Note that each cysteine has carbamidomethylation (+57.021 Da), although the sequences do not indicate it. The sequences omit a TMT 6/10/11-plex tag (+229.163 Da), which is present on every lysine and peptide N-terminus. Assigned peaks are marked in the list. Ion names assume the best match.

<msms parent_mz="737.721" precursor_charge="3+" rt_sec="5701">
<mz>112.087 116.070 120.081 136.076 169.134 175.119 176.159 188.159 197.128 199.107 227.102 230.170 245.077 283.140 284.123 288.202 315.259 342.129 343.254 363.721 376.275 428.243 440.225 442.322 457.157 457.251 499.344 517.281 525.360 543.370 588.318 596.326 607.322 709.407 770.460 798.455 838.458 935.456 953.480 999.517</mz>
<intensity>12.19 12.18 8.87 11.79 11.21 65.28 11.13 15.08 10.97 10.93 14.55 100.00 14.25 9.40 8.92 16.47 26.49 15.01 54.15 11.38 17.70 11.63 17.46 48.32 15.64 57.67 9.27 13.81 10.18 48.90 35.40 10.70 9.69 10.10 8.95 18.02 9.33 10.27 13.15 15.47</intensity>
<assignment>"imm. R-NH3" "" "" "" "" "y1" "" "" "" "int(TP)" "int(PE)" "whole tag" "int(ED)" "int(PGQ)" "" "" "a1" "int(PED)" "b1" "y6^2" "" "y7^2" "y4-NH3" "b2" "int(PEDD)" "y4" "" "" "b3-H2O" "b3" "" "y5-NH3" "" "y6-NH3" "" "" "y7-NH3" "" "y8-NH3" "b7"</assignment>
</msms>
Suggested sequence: LVTPEDDELDELRPGQR [99%]
Molecular formula: C91[13C]4H156N25[15N]O34
Share of listed intensity explained: 72%
Bonds covered: 8 of 16
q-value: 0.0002
Organism: Homo sapiens
Neutral mass: 2210.141 Da
Stretches of unproven order: P4-D7, E8-D10, L12-R13, P14-Q16

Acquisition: Organism(s): Homo sapiens. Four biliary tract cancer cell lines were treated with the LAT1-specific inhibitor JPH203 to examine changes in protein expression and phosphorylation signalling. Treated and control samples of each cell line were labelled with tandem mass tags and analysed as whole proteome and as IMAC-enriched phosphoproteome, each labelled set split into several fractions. Cells treated with JPH203 for 1 day; proteins digested, TMT-labelled, phosphopeptides enriched by immobilized metal affinity chromatography (IMAC) or whole proteome analysed; fractionated; LC-MS/MS on Q Exactive with MS2-based TMT quantitation. Recorded for this sample: strain: KKU-100; material: biliary tract cancer cells; extract: whole proteome. Proteolysis was carried out with trypsin. Acquisition was done on Q Exactive.